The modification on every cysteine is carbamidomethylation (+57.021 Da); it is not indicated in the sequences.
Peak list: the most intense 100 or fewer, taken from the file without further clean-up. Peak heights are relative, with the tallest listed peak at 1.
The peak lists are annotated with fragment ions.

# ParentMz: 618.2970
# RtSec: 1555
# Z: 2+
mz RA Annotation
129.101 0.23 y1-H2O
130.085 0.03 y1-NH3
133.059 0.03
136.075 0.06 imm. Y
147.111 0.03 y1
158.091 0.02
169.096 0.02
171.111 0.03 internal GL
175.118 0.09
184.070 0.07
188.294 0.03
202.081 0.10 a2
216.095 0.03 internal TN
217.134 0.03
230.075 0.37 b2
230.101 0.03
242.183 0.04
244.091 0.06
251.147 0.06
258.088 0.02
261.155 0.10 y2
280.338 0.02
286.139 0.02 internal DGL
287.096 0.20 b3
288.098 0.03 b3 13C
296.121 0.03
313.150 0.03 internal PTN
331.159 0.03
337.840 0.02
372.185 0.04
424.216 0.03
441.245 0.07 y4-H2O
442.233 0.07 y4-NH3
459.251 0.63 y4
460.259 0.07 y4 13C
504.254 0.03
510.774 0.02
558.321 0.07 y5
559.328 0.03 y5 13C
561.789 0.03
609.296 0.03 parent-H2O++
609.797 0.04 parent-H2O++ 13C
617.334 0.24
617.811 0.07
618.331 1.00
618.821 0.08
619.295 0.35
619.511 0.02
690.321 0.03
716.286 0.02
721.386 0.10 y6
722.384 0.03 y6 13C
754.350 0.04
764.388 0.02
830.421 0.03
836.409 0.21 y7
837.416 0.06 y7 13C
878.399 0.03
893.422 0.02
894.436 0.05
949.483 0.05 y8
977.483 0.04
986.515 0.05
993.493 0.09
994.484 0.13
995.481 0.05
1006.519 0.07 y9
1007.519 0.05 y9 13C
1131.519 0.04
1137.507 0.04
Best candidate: NDGLDYVPTNK (confidence 99%)
Chemical formula: C53H82N14O20; Theoretical neutral mass: 1234.5830 Da; Precursor error: -2.9 ppm; Explained intensity: 47%; Backbone bonds with an ion: 8 of 10; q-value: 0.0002; Residues whose order the peaks leave open: N1-D2, P8-T9

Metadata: Digestion protease: trypsin. Which instrument and fragmentation? Orbitrap Exploris 480 and HCD.